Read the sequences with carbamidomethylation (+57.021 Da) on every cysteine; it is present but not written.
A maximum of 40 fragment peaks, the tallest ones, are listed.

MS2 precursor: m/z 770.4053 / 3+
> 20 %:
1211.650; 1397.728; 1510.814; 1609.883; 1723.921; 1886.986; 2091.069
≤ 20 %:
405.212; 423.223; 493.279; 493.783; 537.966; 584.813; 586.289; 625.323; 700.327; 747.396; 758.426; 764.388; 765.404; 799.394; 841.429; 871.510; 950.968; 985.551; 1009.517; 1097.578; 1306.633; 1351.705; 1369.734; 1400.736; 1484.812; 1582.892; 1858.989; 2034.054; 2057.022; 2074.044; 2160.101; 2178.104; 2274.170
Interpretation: AVVHTHLLNPEWLVNYFGSL
Reliability: high
Close rivals: none in contention
Modifications: none; Chemical formula: C110H161N27O28; Calculated mass: 2308.2004 Da; Precursor error: -2.8 ppm; Matched intensity: 88%; Bonds covered: 12 of 19; Precursor neutral mass: 2308.194 Da; Specificity: one end was not made by the enzyme; Order taken from the database: A1-L7, P10-E11
Fragment ions: [(405.21, "y4-H2O"), (423.22, "y4"), (493.28, "b9++"), (493.78, "b9++ 13C"), (586.29, "y5"), (700.33, "y6"), (747.40, "b13-NH3++"), (758.43, "b7"), (799.39, "y7"), (871.51, "b8"), (985.55, "b9"), (1211.65, "b11"), (1306.63, "y11-H2O"), (1369.73, "a12"), (1397.73, "b12"), (1510.81, "b13"), (1609.88, "b14"), (1723.92, "b15"), (1858.99, "a16"), (1886.99, "b16"), (2034.05, "b17"), (2074.04, "b18-NH3"), (2091.07, "b18"), (2160.10, "b19-H2O"), (2178.10, "b19")]

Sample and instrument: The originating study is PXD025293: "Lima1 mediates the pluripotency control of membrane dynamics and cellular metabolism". Material from Mus musculus was analysed. Sample conditions: treatment: proximity-dependent biotinylation of Lima1 interactors; extract: anti-biotin antibody enrichment of biotinylated peptides. Digestion of the proteins employed trypsin. Instrument | timsTOF Pro. Note that fragments of known charge are reported as if singly charged.